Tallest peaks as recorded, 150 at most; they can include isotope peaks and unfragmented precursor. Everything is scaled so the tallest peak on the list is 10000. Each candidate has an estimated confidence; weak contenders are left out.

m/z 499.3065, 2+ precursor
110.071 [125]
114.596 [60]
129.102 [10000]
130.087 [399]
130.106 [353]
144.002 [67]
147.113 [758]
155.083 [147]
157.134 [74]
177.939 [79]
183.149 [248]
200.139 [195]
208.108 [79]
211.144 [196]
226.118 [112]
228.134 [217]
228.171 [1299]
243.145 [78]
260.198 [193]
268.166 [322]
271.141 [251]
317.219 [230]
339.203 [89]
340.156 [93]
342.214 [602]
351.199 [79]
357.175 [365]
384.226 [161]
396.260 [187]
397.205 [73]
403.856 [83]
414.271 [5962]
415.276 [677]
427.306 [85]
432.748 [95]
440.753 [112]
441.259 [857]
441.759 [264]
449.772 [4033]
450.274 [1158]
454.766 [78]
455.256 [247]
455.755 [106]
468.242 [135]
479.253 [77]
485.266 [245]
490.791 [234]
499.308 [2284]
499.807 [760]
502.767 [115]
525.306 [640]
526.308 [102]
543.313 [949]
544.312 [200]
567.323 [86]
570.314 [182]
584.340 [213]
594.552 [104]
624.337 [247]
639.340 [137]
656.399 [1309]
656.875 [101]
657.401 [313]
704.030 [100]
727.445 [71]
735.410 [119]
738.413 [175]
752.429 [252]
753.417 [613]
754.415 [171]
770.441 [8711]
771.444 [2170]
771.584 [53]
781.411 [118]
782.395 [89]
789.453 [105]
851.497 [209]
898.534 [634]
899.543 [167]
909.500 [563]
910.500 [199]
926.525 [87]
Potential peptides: {"VKNIEPGLK": "99%"}
Error: +1.7 ppm
Bonds covered: 8 of 8
Protein match: Ribonuclease G (Amuc_0541, B2UP09)
Position in protein: 47-55
Taxon: Akkermansia muciniphila
Residues whose order the peaks leave open: none
Identified fragments: 129.102 y1-18, 130.087 y1-17, 130.106 y1-18 iso1, 147.113 y1, 155.083 int(PG), 200.139 int(NI-28), 211.144 b2-17, 228.134 int(NI), 228.171 b2, 243.145 int(KN), 260.198 y2, 268.166 int(PGL), 317.219 y3, 342.214 b3, 357.175 int(NIE), 396.260 y4-18, 397.205 int(IEPG), 414.271 y4, 415.276 y4 iso1, 441.259 y8-17^2, 441.759 y8-17^2 iso1, 449.772 y8^2, 450.274 y8^2 iso1, 490.791 prec-17^2, 499.308 prec^2, 499.807 prec^2 iso1, 525.306 y5-18, 526.308 y5-18 iso1, 543.313 y5, 544.312 y5 iso1, 584.340 b5, 656.399 y6, 657.401 y6 iso1, 738.413 b7, 752.429 y7-18, 753.417 y7-17, 754.415 y7-17 iso1, 770.441 y7, 771.444 y7 iso1, 851.497 b8, 898.534 y8, 899.543 y8 iso1

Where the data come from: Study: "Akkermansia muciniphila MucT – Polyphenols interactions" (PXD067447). Taxonomy: Akkermansia muciniphila ATCC BAA-835. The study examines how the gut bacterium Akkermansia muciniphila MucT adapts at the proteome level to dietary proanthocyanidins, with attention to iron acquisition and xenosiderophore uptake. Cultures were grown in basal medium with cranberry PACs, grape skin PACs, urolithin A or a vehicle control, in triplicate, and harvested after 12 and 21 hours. Sample conditions: strain: MucT (ATCC BAA-835); material: cells; medium: basal medium; treatment: vehicle control; time: 12 h. Proteolytic enzyme: trypsin. The measurements used Orbitrap Exploris 480 as the mass spectrometer and HCD for fragmentation.